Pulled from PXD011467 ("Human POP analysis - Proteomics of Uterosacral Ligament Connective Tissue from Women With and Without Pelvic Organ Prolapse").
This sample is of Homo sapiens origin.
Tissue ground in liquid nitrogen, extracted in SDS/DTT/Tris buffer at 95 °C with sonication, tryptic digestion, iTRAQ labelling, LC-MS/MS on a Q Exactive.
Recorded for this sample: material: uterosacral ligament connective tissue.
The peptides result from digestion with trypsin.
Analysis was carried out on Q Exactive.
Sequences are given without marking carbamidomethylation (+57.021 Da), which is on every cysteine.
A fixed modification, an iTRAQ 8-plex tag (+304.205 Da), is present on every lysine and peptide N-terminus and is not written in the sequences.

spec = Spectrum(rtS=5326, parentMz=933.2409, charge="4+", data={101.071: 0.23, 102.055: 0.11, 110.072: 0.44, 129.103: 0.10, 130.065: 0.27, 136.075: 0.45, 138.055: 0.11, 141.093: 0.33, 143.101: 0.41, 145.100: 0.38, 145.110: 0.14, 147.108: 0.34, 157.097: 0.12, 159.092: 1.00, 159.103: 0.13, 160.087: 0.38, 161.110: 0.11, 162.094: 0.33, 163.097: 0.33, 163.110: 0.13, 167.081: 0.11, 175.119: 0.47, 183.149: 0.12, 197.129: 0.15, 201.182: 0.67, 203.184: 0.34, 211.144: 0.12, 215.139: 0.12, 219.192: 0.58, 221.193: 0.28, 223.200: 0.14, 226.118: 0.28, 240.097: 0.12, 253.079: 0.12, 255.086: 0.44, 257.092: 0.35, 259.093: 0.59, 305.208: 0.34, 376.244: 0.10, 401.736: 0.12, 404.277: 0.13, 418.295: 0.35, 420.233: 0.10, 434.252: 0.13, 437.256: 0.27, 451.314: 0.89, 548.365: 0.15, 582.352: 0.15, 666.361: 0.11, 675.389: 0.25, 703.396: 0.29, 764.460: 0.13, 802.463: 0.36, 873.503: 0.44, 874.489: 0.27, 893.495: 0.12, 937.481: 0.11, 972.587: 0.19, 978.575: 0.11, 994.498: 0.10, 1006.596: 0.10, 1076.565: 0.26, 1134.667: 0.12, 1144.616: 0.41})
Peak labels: 451.31 y1 | 764.46 y4 | 893.50 y5 | 1006.60 y6 | 994.50 y16^2 | 376.24 b1 | 703.40 b5 | 802.46 b6 | 873.50 b7 | 972.59 b8 | 1144.62 b10 | 101.07 Q immonium | 102.06 E immonium | 110.07 H immonium | 159.09 W immonium | 305.21 cleaved tag
Rank 1: AAQAGVAVGDWVLSIDGENAGSLTHIEAQNK (0.90)
PTMs: only the fixed ones
Formula: C148[13C]14H261N45[15N]2O53
Share of listed intensity explained: 31%
Bonds covered: 11 of 30
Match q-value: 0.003
Organism: Homo sapiens
Neutral mass: 3728.934 Da
Residues whose order the peaks leave open: A2-G5, G9-D10, W11-I15, D16-H25, A28-N30